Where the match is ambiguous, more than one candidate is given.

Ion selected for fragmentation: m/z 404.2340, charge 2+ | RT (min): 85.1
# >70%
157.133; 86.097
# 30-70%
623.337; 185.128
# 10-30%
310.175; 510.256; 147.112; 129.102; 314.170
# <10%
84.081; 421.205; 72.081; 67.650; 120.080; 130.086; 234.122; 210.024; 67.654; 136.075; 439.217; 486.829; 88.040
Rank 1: ALLAEYK
How sure: moderate
Alternative assignments: ALIAEYK (very weak)
Measured neutral mass: 806.453 Da
Assigned peaks for the leading candidate: 84.081 is Imm-K-NH3; 86.097 is Imm-L/I; 129.102 is y1-H2O; 130.086 is y1-NH3; 136.075 is Imm-Y; 147.112 is y1; 157.133 is a2; 185.128 is b2; 310.175 is y2; 314.170 is LAE internal; 421.205 is y3-H2O; 439.217 is y3; 510.256 is y4; 623.337 is y5

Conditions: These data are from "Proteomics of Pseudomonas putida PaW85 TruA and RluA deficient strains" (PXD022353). The sample originates from Pseudomonas putida KT2440. Experimental condition: strain: PaW85 (KT2440 isogenic); material: whole cells; genotype: wild type; medium: M9 glucose + casamino acids; time: mid-log phase. Digestion was done with trypsin. Instrument | LTQ Orbitrap XL.